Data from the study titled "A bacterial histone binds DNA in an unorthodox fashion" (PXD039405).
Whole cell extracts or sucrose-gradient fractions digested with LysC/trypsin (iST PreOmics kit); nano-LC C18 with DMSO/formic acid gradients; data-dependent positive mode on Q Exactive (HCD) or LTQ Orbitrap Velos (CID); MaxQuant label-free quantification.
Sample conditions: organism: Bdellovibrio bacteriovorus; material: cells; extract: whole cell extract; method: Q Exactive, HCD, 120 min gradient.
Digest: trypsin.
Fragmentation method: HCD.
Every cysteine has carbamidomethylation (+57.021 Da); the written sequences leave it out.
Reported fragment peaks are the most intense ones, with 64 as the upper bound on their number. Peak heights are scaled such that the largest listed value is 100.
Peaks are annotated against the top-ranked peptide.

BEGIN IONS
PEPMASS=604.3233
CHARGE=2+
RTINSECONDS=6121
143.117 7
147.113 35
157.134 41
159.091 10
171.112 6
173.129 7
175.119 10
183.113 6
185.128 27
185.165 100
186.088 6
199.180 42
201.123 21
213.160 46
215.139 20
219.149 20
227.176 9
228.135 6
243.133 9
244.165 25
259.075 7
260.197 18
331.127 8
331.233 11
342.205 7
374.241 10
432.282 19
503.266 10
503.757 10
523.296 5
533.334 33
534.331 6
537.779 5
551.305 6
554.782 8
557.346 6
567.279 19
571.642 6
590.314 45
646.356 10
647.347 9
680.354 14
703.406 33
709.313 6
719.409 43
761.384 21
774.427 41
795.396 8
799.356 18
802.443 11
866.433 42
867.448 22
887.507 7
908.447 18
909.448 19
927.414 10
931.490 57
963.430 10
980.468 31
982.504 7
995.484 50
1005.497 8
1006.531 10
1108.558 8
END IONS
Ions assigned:
185.165	a2
931.490	y8-CH4SO
995.484	y8
213.160	b2
719.409	y6
866.433	y7
147.113	y1
533.334	y5
432.282	y4
260.197	y2
802.443	y7-CH4SO
331.233	y3
159.091	imm W
1108.558	y9
554.782	y9++
342.205	b3
Peptide call: VLEM(+15.99)WTTALK (confidence 0.99)
Mods: oxidation on M4 | Chemical formula: C55H90N12O16S | Error: +0.2 ppm | Intensity explained: 41% | Bonds covered: 9 of 9 | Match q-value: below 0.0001 | Species: Bdellovibrio bacteriovorus | Order not fixed by the main ion series: none